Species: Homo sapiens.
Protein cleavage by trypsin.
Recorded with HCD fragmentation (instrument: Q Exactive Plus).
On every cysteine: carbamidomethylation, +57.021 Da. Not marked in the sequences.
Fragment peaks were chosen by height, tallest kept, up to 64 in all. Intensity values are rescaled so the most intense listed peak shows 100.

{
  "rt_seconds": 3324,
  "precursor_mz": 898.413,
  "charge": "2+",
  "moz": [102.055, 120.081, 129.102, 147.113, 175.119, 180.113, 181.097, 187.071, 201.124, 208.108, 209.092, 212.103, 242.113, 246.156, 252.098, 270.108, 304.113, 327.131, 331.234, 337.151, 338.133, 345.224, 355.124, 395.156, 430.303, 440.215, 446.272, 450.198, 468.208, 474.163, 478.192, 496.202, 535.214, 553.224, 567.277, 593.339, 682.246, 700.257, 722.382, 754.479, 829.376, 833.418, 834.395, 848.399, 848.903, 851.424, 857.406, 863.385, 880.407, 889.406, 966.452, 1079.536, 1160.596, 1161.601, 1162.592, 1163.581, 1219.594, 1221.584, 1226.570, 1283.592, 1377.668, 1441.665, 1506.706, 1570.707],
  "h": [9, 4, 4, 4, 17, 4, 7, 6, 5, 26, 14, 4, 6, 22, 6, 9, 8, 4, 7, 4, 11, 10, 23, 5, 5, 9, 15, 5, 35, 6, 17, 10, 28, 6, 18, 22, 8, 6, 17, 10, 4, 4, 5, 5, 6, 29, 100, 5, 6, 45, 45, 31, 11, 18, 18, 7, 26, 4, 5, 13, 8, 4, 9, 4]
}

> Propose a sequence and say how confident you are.
1) QPEGTGM(ox)IDEEFTVAR	high

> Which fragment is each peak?
y8 966.45, prec-H2O(2+) 889.41, y9 1079.54, y7 851.42, b2-H2O 208.11, y11-CH4SO 1219.59, y2 246.16, y5 593.34, y1 175.12, y6 722.38, y4 446.27, b2-NH3 209.09, y11 1283.59, b3-NH3 338.13, y3 345.22, b5-NH3 496.20, immonium E 102.06, y14-CH4SO 1506.71, y13-CH4SO 1377.67, b6-NH3 553.22, b7-NH3 700.26, EG internal 187.07, b4-NH3 395.16, TV internal 201.12, y10 1226.57, y7-H2O 833.42, immonium F 120.08, y13 1441.67, b3-H2O 337.15, y14 1570.71

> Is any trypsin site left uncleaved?
Zero missed sites.